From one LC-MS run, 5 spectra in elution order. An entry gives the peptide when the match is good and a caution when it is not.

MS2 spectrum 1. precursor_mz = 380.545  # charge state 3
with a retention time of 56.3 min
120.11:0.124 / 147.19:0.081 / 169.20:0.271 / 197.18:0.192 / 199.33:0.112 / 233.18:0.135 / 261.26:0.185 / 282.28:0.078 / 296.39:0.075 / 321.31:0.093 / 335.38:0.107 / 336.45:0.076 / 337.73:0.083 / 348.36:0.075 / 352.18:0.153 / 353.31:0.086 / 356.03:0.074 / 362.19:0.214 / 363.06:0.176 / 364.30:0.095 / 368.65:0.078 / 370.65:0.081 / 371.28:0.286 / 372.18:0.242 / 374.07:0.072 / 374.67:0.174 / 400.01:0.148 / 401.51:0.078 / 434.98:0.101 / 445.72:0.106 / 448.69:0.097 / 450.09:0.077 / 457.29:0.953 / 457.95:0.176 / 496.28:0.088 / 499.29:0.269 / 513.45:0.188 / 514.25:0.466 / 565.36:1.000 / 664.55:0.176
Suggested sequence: LNLGTVGFYR (55%)
Measured neutral mass: 1138.613 Da
Peak annotations: 120.11 = imm(F), 321.31 = y5^2+, 374.67 = precursor-H2O^3+, 499.29 = b5, 514.25 = y9^2+

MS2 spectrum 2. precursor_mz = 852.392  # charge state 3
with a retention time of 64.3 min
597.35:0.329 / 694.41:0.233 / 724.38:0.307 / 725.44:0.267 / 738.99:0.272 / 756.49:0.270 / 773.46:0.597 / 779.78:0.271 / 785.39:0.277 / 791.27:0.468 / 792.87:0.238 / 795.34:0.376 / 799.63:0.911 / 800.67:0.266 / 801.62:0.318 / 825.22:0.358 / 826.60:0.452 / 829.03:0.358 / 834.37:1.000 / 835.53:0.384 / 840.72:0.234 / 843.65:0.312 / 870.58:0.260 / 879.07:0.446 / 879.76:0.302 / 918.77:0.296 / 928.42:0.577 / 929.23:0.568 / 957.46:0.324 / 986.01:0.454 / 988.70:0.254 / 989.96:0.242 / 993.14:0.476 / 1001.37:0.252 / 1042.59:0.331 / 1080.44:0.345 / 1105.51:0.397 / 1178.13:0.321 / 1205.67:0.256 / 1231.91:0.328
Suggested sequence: DSPASLEVASSQSSENLEEDAVYK (90%)
Protein: Caspase-4 (CASP4, P49662)
Position in protein: 270-293
Measured neutral mass: 2554.154 Da
Peak annotations: 724.38 = y6, 756.49 = y13^2+, 795.34 = b16^2+, 799.63 = y14^2+ or b8, 843.65 = y15^2+, 879.07 = y16^2+, 928.42 = y17^2+, 957.46 = b10, 993.14 = y18^2+, 1080.44 = y9

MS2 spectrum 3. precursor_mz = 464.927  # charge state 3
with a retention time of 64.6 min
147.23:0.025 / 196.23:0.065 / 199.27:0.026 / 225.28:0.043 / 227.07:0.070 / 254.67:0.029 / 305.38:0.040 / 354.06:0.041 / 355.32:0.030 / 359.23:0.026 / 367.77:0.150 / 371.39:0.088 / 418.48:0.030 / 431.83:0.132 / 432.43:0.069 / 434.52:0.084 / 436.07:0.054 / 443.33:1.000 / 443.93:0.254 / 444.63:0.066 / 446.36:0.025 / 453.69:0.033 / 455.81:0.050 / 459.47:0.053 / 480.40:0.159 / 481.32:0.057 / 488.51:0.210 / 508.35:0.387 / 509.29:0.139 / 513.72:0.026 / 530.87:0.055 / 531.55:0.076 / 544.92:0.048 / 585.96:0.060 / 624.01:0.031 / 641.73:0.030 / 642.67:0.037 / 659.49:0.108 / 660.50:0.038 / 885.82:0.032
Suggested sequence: DVTLDLVELTFK (35%)
Measured neutral mass: 1391.759 Da
Peak annotations: 147.23 = y1, 254.67 = y4^2+, 434.52 = b8-H2O^2+, 443.33 = b8^2+, 508.35 = y4, 509.29 = y4 isotope, 624.01 = b11^2+

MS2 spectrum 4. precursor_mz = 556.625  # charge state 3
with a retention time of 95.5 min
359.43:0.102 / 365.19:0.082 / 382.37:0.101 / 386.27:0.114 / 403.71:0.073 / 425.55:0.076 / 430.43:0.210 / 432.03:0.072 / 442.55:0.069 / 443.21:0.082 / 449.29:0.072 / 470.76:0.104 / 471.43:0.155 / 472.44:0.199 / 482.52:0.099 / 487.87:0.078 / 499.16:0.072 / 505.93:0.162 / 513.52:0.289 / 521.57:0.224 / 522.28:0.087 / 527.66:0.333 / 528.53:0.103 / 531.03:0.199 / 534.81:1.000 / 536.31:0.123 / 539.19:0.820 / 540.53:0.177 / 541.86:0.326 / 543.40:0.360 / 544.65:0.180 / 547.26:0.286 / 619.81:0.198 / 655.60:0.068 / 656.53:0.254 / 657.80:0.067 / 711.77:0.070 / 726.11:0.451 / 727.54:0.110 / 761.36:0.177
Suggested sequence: SETSGSFEDALLAIVK selected as M+1 (90%)
Measured neutral mass: 1666.853 Da (M+1 peak)
Peak annotations: 359.43 = y3, 430.43 = y4, 470.76 = b9^2+, 543.40 = y5, 656.53 = y6, 726.11 = y14^2+, 727.54 = y7

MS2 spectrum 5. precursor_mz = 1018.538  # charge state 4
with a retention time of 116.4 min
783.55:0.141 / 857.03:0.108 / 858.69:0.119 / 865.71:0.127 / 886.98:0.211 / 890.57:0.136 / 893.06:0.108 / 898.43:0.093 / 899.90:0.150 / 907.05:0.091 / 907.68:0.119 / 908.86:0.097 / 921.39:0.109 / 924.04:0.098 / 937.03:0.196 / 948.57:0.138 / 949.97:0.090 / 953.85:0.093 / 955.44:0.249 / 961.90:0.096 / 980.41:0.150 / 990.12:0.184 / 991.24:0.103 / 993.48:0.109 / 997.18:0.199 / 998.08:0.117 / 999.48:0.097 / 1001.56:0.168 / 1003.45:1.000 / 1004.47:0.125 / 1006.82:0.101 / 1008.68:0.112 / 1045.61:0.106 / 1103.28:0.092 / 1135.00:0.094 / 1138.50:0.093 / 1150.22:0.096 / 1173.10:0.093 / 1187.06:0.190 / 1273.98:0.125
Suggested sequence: TVAAPDNLPNYENTVVFSLSSFQYLILAAAVSKGAPFR (60%)
Measured neutral mass: 4070.123 Da
Peak annotations: 993.48 = b10, 1003.45 = y10, 1004.47 = y10 isotope, 1187.06 = y22^2+

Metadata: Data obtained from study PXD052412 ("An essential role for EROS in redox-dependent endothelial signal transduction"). The sample derives from Homo sapiens. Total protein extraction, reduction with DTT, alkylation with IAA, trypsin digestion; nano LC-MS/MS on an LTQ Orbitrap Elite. Sample conditions: strain: HUVEC; material: cells. Protease used: trypsin. How were the spectra acquired? On LTQ Orbitrap Elite, using CID. Low-resolution MS/MS; allow 0.5 m/z on fragment masses.